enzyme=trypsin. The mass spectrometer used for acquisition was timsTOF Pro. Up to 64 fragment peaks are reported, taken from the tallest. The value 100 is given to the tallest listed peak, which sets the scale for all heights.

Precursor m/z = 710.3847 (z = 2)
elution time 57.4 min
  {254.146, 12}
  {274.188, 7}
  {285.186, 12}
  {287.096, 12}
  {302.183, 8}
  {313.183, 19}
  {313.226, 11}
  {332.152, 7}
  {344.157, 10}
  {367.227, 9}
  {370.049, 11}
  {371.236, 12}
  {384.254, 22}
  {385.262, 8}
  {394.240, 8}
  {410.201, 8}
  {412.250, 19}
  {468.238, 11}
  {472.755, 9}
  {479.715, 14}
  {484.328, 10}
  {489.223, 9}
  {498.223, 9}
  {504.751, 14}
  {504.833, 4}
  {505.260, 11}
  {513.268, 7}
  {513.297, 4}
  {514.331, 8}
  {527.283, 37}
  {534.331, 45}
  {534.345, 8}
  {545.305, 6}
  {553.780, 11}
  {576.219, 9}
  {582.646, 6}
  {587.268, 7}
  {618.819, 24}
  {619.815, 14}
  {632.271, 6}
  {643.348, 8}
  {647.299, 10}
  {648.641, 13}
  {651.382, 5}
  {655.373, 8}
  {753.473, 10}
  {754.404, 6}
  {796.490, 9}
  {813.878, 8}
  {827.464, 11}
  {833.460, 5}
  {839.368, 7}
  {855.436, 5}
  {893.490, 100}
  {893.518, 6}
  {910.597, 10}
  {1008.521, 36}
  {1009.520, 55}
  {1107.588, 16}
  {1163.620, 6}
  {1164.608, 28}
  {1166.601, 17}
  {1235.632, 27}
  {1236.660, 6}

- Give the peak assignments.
  274.188 -> y2, 534.345 -> y4, 893.490 -> y7, 1008.521 -> y8, 1107.588 -> y9, 1164.608 -> y10, 1235.632 -> y11, 313.183 -> b4, 412.250 -> b5, 527.283 -> b6, 394.240 -> b5-18

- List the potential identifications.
  LAAGVDPFDLFVR, probability 99%

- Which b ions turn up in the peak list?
  b4, b5 and b6.

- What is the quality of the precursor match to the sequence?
  With a calculated m/z of 710.3852, the error comes to -0.7 ppm.

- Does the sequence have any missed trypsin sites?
  No missed cleavages.